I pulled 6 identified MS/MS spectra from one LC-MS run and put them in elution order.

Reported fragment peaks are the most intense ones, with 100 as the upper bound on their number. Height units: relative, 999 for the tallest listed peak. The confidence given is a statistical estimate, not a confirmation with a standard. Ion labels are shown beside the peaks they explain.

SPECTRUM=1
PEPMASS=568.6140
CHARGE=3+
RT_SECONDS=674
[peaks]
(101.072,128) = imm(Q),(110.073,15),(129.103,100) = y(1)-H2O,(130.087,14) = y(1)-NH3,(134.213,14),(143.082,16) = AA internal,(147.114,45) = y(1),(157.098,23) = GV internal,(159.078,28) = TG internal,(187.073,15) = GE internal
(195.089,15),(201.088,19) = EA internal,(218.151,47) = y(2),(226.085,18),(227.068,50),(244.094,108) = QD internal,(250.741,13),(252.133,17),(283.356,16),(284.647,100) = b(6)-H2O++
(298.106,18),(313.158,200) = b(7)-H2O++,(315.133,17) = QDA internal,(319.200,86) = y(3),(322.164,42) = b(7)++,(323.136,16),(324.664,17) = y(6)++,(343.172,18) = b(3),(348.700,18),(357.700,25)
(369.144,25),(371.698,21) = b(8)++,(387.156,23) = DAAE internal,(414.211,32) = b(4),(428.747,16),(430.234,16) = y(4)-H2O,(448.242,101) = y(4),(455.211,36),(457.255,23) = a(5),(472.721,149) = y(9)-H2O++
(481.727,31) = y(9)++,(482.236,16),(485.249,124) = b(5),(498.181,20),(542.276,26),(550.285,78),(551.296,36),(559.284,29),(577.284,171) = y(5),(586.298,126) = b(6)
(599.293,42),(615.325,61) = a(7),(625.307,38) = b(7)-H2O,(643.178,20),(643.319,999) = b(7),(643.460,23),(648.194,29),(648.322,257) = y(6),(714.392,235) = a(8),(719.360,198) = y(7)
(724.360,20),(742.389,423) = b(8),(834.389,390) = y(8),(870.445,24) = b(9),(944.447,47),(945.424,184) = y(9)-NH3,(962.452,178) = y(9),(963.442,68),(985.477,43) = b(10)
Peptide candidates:
- RGEAATGVQDAAEETAK (firm, 99%)

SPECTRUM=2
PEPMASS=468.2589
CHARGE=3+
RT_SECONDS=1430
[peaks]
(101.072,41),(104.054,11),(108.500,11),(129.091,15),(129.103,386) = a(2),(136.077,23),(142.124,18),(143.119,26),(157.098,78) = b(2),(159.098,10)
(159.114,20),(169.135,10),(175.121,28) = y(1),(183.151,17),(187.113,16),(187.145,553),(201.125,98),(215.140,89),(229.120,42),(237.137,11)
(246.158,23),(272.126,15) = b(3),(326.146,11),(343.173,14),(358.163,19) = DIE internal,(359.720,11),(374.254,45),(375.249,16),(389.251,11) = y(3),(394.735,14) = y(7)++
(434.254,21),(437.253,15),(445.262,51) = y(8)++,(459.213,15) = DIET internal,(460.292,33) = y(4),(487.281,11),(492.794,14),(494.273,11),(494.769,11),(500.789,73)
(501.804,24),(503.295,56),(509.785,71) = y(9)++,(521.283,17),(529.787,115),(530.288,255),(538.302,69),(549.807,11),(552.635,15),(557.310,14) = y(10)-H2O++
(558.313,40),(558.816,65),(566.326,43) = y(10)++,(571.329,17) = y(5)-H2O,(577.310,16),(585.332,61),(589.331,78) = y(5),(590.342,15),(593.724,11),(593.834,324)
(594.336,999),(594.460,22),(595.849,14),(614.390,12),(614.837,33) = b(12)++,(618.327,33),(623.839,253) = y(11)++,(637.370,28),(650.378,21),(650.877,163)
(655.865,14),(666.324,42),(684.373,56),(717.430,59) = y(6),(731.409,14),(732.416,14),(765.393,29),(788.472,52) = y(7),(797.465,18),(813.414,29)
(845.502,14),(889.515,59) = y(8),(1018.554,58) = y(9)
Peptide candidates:
- GVDIETAKEALTR (firm, 99%)
Likely also present: TLADRILDEARK [z=3] - b(2) (215.140), y(3) (374.254), y(4) (503.295), y(5) (618.327), y(6) (731.409)

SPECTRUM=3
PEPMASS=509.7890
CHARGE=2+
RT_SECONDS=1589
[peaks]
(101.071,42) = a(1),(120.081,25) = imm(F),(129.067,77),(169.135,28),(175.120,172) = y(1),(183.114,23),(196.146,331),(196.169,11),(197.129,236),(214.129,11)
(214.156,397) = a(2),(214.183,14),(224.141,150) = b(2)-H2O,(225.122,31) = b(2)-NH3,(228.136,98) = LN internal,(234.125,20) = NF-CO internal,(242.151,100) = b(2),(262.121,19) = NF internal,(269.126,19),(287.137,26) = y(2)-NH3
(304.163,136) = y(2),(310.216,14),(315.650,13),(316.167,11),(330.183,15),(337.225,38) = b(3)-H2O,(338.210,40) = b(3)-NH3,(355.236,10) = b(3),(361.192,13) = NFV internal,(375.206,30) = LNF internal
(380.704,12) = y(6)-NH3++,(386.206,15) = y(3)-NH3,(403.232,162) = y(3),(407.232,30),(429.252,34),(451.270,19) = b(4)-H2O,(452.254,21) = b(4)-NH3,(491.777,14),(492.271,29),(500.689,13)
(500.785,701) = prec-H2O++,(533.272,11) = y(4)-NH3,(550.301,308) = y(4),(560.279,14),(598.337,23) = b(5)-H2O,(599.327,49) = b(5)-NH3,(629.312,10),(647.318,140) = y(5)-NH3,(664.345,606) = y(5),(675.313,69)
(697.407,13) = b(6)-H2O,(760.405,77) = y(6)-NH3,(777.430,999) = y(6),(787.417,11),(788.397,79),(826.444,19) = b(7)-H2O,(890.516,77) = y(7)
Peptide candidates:
- QILNFVER (firm, 99%)

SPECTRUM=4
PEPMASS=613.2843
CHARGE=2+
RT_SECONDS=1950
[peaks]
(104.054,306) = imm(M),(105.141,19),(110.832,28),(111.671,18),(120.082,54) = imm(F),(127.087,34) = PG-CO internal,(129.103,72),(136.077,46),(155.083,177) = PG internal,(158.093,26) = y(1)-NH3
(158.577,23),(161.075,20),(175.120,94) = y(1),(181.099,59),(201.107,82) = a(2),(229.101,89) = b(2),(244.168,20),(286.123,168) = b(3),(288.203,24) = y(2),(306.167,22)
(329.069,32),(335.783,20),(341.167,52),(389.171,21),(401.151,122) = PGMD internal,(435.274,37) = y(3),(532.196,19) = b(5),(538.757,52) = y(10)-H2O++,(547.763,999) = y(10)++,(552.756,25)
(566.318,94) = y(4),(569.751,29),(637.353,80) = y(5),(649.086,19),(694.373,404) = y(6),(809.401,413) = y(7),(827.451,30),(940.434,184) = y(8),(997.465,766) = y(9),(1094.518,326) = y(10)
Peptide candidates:
- MPGMDGAMFLR (firm, 99%)

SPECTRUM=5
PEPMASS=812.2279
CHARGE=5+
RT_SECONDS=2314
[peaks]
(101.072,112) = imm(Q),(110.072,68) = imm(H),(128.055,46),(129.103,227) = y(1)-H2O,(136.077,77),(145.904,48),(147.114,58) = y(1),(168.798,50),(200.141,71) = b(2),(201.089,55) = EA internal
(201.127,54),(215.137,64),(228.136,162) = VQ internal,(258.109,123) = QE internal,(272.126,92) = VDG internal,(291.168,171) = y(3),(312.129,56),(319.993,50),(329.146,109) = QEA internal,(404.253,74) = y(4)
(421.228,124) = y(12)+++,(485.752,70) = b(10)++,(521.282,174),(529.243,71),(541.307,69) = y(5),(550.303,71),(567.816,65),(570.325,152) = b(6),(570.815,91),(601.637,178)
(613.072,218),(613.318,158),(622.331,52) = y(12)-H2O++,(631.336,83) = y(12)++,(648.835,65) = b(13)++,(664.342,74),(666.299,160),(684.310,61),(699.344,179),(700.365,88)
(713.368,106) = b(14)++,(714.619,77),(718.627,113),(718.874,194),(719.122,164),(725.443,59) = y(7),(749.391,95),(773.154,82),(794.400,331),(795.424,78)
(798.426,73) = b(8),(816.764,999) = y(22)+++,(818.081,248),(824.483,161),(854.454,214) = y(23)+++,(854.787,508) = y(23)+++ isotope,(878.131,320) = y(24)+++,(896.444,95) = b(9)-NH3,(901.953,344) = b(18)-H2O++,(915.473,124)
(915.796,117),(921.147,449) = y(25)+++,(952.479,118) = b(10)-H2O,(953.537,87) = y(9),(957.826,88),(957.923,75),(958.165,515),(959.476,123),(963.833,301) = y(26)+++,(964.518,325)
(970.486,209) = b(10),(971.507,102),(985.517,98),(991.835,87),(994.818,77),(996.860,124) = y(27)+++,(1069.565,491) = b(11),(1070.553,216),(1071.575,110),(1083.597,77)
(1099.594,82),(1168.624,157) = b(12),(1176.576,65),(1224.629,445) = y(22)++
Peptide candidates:
- AKEGAIEVDGVVQEALPNAMFRVELENGHEVLAHISGK (good, 90%)

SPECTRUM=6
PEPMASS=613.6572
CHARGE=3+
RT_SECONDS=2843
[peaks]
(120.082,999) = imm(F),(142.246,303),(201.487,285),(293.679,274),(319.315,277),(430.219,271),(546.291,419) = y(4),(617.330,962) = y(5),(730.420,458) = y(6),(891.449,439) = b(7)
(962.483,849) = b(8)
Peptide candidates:
- RFPFDLDAFLALEER (good, 90%)

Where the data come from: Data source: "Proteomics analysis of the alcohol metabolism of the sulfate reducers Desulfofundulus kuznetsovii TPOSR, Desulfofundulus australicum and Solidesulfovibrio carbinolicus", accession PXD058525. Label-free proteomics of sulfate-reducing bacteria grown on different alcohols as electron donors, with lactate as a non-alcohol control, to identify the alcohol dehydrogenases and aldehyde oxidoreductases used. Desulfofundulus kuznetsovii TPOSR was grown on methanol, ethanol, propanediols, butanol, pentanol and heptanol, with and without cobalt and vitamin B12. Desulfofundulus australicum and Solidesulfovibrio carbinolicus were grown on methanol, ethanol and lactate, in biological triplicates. Digest: trypsin. Mass spectrometer Orbitrap Exploris 480, fragmentation HCD.